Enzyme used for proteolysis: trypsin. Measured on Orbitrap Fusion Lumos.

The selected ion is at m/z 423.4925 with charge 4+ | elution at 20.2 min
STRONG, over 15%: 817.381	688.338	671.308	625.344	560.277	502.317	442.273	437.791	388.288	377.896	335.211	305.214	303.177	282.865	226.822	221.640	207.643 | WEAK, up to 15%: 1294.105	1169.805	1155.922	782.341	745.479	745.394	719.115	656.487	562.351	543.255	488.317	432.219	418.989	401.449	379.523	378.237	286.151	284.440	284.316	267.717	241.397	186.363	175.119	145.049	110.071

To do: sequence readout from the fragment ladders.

The precursor ion (m/z 423.4925, charge 4+) has a neutral mass of 1689.941 Da.

Reading the y ions from the C-terminus, with water plus a proton (19.018) as the start:
y1 175.119: +156.101 = R
y2 303.177: +128.058 = Q
y3 432.219: +129.042 = E
y4 560.277: +128.058 = Q
y5 688.338: +128.061 = Q
y6 817.381: +129.043 = E
Interval from the last y ion to the full peptide (MH+): 873.57 = a gap that may be H + K(+304.21), after taking off the terminal +304.21 (this step gives no order)

Reading, N- to C-terminus: (873.57 Da)EQQEQR (unresolved stretches are given as masses).

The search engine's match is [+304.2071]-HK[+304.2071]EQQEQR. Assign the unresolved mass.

873.57 Da is [+304.2071]-HK[+304.2071], whose residues add up to 873.568.
Calculated mass 1689.941 Da; observed 1689.941 Da.

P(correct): 99%
Marked peaks:
| m/z | ion |
|---|---|
| 175.119 | y1 |
| 303.177 | y2 |
| 432.219 | y3 |
| 560.277 | y4 |
| 688.338 | y5 |
| 817.381 | y6 |
| 625.344 | y7++ |
| 442.273 | b1 |
| 221.640 | b1++ |
| 437.791 | b2++ |
| 502.317 | b3++ |
| 335.211 | b3+++ |
| 377.896 | b4+++ |
| 286.151 | y2-NH3 |
| 543.255 | y4-NH3 |
| 671.308 | y5-NH3 |
| 418.989 | precursor-H2O++++ |
| 562.351 | int(K[+304.2071]E) |
| 110.071 | H immonium |
| 305.214 | whole tag |